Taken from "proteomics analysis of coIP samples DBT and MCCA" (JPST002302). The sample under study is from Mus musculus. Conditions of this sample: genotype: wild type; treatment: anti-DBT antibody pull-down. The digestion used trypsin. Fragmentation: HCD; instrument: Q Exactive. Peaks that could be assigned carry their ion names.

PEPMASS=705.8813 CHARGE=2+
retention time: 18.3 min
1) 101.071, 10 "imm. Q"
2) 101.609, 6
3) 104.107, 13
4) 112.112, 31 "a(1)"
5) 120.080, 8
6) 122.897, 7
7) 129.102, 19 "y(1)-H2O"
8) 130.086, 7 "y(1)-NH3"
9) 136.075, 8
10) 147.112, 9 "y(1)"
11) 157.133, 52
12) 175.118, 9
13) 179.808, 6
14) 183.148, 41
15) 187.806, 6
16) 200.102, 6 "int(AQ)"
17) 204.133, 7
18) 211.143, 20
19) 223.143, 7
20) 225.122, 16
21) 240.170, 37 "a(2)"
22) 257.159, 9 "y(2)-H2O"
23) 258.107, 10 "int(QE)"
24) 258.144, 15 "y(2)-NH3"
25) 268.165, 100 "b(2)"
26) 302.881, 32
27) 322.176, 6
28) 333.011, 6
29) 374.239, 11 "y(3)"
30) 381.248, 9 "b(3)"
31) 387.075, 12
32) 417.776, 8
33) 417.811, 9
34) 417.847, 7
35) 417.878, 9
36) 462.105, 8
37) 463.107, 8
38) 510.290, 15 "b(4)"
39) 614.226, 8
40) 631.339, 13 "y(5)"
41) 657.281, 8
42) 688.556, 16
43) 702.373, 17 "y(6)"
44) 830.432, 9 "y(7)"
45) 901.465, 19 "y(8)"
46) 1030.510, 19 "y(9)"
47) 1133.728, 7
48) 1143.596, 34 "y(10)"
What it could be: {"[Delta:H(2)C(2)]-LQLEAQAQEVQK": "85%"}
Monoisotopic mass: 1409.7514 Da
Explained intensity: 53%
Bonds covered: 8 of 11
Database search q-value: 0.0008
Organism: Mus musculus
Residues the ladder does not order: L1-Q2, Q8-E9, V10-Q11